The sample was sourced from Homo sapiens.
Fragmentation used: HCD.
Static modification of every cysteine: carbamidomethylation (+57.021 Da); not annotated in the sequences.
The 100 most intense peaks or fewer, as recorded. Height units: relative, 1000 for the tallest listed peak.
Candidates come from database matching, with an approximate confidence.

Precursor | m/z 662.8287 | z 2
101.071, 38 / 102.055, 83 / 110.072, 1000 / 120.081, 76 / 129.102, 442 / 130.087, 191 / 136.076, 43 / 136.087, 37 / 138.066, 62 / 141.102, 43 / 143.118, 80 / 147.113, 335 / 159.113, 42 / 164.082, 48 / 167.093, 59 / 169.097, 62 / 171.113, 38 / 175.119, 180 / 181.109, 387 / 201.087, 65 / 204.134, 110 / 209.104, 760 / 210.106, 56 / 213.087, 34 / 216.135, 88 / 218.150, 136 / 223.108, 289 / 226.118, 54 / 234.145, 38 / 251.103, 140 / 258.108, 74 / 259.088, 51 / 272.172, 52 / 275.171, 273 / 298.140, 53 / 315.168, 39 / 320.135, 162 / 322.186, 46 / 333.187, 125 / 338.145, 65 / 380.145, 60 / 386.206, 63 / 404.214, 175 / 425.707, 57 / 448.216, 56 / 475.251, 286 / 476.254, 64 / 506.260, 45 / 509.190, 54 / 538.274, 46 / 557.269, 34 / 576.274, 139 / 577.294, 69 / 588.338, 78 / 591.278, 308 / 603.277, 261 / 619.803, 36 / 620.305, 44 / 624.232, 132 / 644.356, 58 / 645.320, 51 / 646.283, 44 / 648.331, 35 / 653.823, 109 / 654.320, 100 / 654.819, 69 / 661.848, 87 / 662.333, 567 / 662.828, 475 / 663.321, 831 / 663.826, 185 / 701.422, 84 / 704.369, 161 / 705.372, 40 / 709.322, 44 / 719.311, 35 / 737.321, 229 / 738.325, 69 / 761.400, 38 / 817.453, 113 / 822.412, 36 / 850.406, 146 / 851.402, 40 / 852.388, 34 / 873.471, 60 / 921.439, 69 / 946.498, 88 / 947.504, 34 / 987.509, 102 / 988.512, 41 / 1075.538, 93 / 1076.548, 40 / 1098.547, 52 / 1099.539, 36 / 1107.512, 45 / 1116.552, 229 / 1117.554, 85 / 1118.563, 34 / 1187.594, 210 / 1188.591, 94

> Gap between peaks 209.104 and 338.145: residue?
The residue matching the gap of 129.041 is glutamate (E), residue mass 129.043.

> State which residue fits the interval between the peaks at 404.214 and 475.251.
A gap of 71.037 fits alanine (A), residue mass 71.037.

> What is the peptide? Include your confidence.
HAENGDLIAEGAK
Match confidence: high

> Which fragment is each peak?
imm E (102.055), imm H (110.072), y1-18 (129.102), y1-17 (130.087), y1 (147.113), a2 (181.109), int. AE (201.087), b2 (209.104), b2 isotope (210.106), y2 (218.150), int. AEG (258.108), y3 (275.171), b3-18 (320.135), b3 (338.145), y4-18 (386.206), y4 (404.214), b8(2+) (425.707), y5 (475.251), y5 isotope (476.254), y6 (588.338), b6 (624.232), precursor-18(2+) (653.823), precursor-18(2+) isotope (654.320), precursor-18(2+) 2nd isotope (654.819), precursor(2+) (662.828), y7 (701.422), a7 (709.322), b7-18 (719.311), b7 (737.321), b7 isotope (738.325), a8 (822.412), b8 (850.406), y9 (873.471), b9 (921.439), y10 (987.509), y10 isotope (988.512), y11-18 (1098.547), b11 (1107.512), y11 (1116.552), y11 isotope (1117.554), y11 2nd isotope (1118.563), y12 (1187.594), y12 isotope (1188.591)